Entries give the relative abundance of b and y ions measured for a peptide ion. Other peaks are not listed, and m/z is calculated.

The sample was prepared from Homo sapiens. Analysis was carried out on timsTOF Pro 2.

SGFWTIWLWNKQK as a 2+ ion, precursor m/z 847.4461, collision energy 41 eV
275.17 57 y2
292.13 55 b3
403.27 64 y3
478.21 34 b4
517.31 57 y4
579.26 62 b5
692.34 48 b6
703.39 100 y5
816.47 57 y6
878.42 67 b7
991.50 36 b8
1002.55 74 y7
1115.64 13 y8
1216.68 38 y9
1291.63 29 b10
1402.76 40 y10

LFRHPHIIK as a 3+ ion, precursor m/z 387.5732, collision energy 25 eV
304.20 95 y5++
372.73 50 y6++
373.28 25 y3
394.72 52 b6++
417.26 51 b3
451.26 44 b7++
510.34 22 y4
524.31 46 y8++
554.32 100 b4
607.39 47 y5
788.43 42 b6
901.52 26 b7

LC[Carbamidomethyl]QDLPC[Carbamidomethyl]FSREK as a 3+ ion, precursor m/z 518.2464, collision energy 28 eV
274.12 24 b2
276.16 16 y2
333.68 26 y5++
402.18 18 b3
413.70 21 y6++
432.26 19 y3
462.22 100 y7++
517.21 18 b4
518.77 43 y8++
519.29 15 y4
576.28 48 y9++
630.29 11 b5
640.31 80 y10++
666.36 44 y5
703.81 17 b11++
720.32 20 y11++
727.34 13 b6
826.39 76 y6
887.38 7 b7
923.44 77 y7
1036.52 18 y8
1151.55 31 y9
1279.61 8 y10